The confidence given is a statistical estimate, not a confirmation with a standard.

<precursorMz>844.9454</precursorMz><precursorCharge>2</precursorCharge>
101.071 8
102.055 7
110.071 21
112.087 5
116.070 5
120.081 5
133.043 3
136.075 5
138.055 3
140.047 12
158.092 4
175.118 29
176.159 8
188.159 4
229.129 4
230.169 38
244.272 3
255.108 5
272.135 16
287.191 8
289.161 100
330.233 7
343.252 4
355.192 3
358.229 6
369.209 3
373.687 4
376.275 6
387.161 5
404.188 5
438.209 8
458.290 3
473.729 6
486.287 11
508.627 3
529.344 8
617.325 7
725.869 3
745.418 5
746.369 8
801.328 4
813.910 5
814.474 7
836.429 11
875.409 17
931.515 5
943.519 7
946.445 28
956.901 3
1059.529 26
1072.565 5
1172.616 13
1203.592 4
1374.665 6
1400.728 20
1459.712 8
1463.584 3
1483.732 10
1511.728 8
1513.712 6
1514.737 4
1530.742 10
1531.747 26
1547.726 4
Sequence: [+229.1629]-GAQMEEALILDNR
Chance of being right: 99%
Calculated monoisotopic mass: 1687.8766 Da
Error: -0.2 ppm
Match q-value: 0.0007
Protein: EF-hand domain-containing protein (NEMVEDRAFT_v1g153193, A8DV03)
Residues: 196-208
Taxon: Nematostella vectensis
Precursor neutral mass: 1687.876 Da
Order not shown by the fragments: none
Ions assigned: 101.071 [imm Q], 102.055 [imm E], 112.087 [imm R-NH3], 158.092 [y(1)-NH3], 175.118 [y(1)], 230.169 [tag ion], 272.135 [y(2)-NH3], 287.191 [b(1)], 289.161 [y(2)], 330.233 [a(2)], 358.229 [b(2)], 387.161 [y(3)-NH3], 404.188 [y(3)], 458.290 [a(3)], 486.287 [b(3)], 617.325 [b(4)], 746.369 [b(5)], 814.474 [y(7)], 836.429 [p-NH3++], 875.409 [b(6)], 943.519 [y(8)], 946.445 [b(7)], 1059.529 [b(8)], 1072.565 [y(9)], 1172.616 [b(9)], 1203.592 [y(10)], 1400.728 [b(11)]

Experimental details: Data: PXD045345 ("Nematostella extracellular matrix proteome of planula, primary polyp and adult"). Organism of origin: Nematostella vectensis. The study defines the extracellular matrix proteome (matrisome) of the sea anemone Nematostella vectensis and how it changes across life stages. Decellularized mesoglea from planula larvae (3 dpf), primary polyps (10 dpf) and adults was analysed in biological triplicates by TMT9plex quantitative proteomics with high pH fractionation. Sample details: material: decellularized mesoglea (extracellular matrix). Proteins were cut into peptides with trypsin. Instrument: Q Exactive.